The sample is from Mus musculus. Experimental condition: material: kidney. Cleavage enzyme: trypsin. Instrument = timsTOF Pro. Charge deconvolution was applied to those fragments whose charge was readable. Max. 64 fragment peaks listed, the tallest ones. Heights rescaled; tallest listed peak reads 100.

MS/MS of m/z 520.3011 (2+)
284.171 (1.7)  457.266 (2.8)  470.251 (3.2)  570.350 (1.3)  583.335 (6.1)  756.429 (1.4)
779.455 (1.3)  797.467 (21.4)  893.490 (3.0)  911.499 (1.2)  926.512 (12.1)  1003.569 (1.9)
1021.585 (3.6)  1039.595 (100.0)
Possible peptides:
  LEK[hydroxyisobutyryl]LWHK, 90%
Precursor error: +1.4 ppm; Backbone bonds with an ion: 6 of 6; Neutral mass: 1038.588 Da; Order not fixed by the main ion series: none
Peak identities:
m/z 1039.595: prec
m/z 797.467: y5
m/z 926.512: y6
m/z 583.335: y4
m/z 470.251: y3
m/z 893.490: b6
m/z 457.266: b3
m/z 284.171: y2
m/z 756.429: b5
m/z 570.350: b4